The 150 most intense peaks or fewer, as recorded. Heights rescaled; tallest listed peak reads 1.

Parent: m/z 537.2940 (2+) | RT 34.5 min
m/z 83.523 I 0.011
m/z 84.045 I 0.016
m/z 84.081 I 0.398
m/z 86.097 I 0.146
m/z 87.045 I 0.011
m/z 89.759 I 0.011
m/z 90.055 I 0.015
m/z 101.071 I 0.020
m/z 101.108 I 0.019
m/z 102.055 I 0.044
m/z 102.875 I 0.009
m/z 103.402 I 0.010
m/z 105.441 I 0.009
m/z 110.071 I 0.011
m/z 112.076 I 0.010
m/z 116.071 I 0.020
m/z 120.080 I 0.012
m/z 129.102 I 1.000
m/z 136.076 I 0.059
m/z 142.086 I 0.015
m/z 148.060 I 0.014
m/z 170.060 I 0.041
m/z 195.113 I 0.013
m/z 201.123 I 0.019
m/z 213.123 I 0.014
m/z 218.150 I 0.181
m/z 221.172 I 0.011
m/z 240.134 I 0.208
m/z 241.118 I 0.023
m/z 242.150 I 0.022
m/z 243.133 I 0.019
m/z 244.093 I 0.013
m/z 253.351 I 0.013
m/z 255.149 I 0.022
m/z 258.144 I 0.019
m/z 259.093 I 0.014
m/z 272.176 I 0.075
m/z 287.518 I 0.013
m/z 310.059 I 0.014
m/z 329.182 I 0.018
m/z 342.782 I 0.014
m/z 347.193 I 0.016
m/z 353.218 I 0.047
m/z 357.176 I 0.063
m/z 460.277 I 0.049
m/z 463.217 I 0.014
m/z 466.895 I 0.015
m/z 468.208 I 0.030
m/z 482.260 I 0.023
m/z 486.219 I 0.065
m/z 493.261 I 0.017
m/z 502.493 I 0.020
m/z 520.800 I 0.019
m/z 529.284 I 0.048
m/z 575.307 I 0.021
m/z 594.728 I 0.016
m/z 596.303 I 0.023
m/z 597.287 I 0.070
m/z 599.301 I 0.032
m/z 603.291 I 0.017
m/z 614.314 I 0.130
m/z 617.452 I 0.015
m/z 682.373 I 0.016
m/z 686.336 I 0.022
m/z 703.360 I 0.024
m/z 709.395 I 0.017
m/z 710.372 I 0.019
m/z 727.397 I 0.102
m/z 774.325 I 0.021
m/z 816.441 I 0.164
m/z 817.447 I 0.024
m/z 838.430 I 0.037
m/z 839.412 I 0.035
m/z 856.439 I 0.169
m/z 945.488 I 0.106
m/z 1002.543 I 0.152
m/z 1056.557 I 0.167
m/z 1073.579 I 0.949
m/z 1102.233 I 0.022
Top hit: KEIQDLEKA
Conf.: near certain, 99%
PTMs: none
Chemical formula: C46H80N12O17
Error: -2.8 ppm
Intensity explained: 61%
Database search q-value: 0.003
Protein's organism: Homo sapiens
Fragment matches: y1 90.06 | y2 218.15 | y3 347.19 | y4 460.28 | y5 575.31 | y6 703.36 | y7 816.44 | y8 945.49 | b2 258.14 | b5 614.31 | b6 727.40 | b7 856.44 | y2-NH3 201.12 | y3-H2O 329.18 | y6-NH3 686.34 | b2-H2O 240.13 | b2-NH3 241.12 | b3-H2O 353.22 | b4-NH3 482.26 | b5-H2O 596.30 | b5-NH3 597.29 | b6-H2O 709.40 | b6-NH3 710.37 | b7-H2O 838.43 | b7-NH3 839.41 | a1 101.11 | precursor 1073.58 | int. IQD 357.18 | int. EIQD 486.22 | imm. E-H2O 84.05 | imm. K-NH3 84.08 | imm. L/I 86.10 | imm. Q 101.07 | imm. E 102.06 | y7 M+1 817.45

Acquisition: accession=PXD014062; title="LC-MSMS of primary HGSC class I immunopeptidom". Derived from Homo sapiens. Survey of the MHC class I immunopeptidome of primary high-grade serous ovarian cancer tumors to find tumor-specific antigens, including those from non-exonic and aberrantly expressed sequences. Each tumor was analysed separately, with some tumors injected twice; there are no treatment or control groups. Which protease was used? None; the peptides were measured undigested. Mass spectrometer: Q Exactive HF.